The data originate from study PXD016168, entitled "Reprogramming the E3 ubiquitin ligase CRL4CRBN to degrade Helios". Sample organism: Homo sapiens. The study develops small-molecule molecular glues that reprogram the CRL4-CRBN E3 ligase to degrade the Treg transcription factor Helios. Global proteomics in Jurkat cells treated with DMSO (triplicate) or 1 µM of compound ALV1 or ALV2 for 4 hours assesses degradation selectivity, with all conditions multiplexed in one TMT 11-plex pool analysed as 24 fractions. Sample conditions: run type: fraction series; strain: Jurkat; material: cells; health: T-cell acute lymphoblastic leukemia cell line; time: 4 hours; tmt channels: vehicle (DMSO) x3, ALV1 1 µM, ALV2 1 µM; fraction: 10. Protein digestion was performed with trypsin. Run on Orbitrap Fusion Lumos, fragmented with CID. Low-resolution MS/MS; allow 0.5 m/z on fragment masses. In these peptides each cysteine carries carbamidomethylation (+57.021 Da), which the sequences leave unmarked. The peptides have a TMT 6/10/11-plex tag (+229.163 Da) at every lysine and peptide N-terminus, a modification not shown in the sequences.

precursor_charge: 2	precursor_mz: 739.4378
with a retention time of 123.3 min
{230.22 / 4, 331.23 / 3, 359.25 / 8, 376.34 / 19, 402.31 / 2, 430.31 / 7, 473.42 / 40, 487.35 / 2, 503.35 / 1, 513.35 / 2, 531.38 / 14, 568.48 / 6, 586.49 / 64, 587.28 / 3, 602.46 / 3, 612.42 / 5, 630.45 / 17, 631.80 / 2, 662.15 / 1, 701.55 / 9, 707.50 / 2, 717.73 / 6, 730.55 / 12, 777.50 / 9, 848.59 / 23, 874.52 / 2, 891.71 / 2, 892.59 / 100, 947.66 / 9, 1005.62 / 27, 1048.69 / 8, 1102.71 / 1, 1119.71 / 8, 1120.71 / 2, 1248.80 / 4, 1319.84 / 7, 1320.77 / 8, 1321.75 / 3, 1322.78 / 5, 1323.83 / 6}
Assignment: EATVFDLPK
ID confidence: high
Elemental formula: C63[13C]8H114N12[15N]2O19 | Precursor error: +1.1 ppm | Explained intensity: 88% | Backbone bonds with an ion: 8 of 8 | Taxon: Homo sapiens | Measured neutral mass: 1476.861 Da
Fragment assignments: a1 at 331.23 | b1 at 359.25 | y1 at 376.34 | a2 at 402.31 | b2 at 430.31 | y2 at 473.42 | a3 at 503.35 | b3-H2O at 513.35 | b3 at 531.38 | y3-H2O at 568.48 | y3 at 586.49 | a4 at 602.46 | b4-H2O at 612.42 | b4 at 630.45 | y4 at 701.55 | parent-H2O++ at 730.55 | b5 at 777.50 | y5 at 848.59 | b6-H2O at 874.52 | b6 at 892.59 | y6 at 947.66 | b7 at 1005.62 | y7 at 1048.69 | y8 at 1119.71 | y8 M+1 at 1120.71